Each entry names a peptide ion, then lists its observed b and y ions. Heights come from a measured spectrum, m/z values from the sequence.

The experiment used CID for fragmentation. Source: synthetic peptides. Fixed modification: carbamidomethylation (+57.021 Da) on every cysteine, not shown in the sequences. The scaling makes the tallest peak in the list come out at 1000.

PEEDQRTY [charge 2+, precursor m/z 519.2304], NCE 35
182.081[30] "y1"
227.103[430] "b2"
283.129[50] "y2"
356.145[180] "b3"
378.170[90] "b6^2+"
406.183[50] "y6^2+"
428.693[330] "b7^2+"
439.230[130] "y3"
471.172[770] "b4"
567.289[980] "y4"
599.231[30] "b5"
682.315[300] "y5"
755.332[60] "b6"
811.358[1000] "y6"
856.380[20] "b7"
940.401[290] "y7"

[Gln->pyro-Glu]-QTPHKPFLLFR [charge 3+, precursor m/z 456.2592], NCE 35
175.119[54] "y1"
213.087[27] "b2"
218.139[54] "y3^2+"
274.681[27] "y4^2+"
322.187[405] "y2"
396.742[567] "y6^2+"
410.211[135] "b7^2+"
435.271[1000] "y3"
447.199[405] "b4"
460.789[54] "y7^2+"
466.753[108] "b8^2+"
523.295[81] "b9^2+"
529.319[513] "y8^2+"
548.355[513] "y4"
575.294[216] "b5"
577.845[324] "y9^2+"
695.424[135] "y5"
792.477[324] "y6"
819.415[54] "b7"
920.572[27] "y7"
932.499[27] "b8"

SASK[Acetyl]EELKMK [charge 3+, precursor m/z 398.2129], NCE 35
159.076[70] "b2"
260.170[30] "y4^2+"
389.212[90] "y6^2+"
474.265[40] "y7^2+"
517.781[1000] "y8^2+"
553.300[60] "y9^2+"

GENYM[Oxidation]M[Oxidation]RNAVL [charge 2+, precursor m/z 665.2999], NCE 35
231.170[20] "y2"
550.218[220] "b9^2+"
572.352[60] "y5"
599.753[1000] "b10^2+"
719.387[20] "y6"
866.422[20] "y7"
914.349[20] "b7"
1028.392[20] "b8"
1099.430[60] "b9"

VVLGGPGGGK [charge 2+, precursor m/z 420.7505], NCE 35
199.144[330] "b2"
312.228[90] "b3"
321.682[110] "y8^2+"
369.250[30] "b4"
371.216[10] "y9^2+"
415.230[10] "y5"
472.251[50] "y6"
529.273[230] "y7"
642.357[1000] "y8"
741.425[10] "y9"

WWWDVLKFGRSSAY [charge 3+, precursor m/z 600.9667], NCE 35
182.081[29] "y1"
373.166[162] "b2"
394.190[44] "y7^2+"
458.238[103] "y8^2+"
514.780[74] "y9^2+"
559.245[15] "b3"
564.314[147] "y10^2+"
583.283[29] "y5"
621.828[103] "y11^2+"
640.305[88] "y6"
674.272[29] "b4"
714.867[1000] "y12^2+"
773.341[15] "b5"
774.891[44] "b12^2+"
787.373[221] "y7"
807.907[618] "y13^2+"
810.410[147] "b13^2+"
886.425[29] "b6"
915.468[29] "y8"

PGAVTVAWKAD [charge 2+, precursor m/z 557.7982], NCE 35
205.082[60] "y2"
226.119[370] "b3"
295.650[10] "y5^2+"
325.187[470] "b4"
333.177[340] "y3"
345.184[10] "y6^2+"
395.708[20] "y7^2+"
426.235[300] "b5"
445.243[50] "y8^2+"
455.761[60] "b9^2+"
491.279[880] "b10^2+"
509.272[40] "y10^2+"
519.256[530] "y4"
525.303[1000] "b6"
590.293[700] "y5"
596.340[270] "b7"
689.362[450] "y6"
782.420[290] "b8"
790.409[950] "y7"
889.478[170] "y8"
910.515[220] "b9"
960.515[110] "y9"
981.552[80] "b10"
1017.536[110] "y10"